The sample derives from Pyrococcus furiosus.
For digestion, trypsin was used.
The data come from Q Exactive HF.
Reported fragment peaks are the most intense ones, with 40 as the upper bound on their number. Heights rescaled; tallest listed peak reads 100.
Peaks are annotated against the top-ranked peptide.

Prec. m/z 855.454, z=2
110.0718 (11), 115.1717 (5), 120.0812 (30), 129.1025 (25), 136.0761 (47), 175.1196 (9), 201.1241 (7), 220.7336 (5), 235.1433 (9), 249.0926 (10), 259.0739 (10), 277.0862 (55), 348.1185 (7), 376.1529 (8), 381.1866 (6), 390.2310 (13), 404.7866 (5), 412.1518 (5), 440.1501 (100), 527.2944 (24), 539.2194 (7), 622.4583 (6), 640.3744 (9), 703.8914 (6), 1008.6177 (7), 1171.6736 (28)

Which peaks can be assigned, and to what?
390.2310 -> y4; 527.2944 -> y5 +H; 640.3744 -> y6 +L; 1008.6177 -> y10; 1171.6736 -> y11 +Y; 277.0862 -> b2 +M[+15.9949]E; 440.1501 -> b3 +Y; 539.2194 -> b4 +V; 129.1025 -> y1-H2O; 259.0739 -> b2-H2O; 376.1529 -> b3-CH4SO; 249.0926 -> a2; 412.1518 -> a3; 381.1866 -> HSVG internal; 110.0718 -> imm(H); 136.0761 -> imm(Y)

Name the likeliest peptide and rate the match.
M[+15.9949]EYVYAALLLHSVGK
How sure: 99%

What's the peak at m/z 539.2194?
That peak, m/z 539.2194, is b4: the first 4 residues (MEYV), charge 1+.

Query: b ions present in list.
b2, b3 and b4.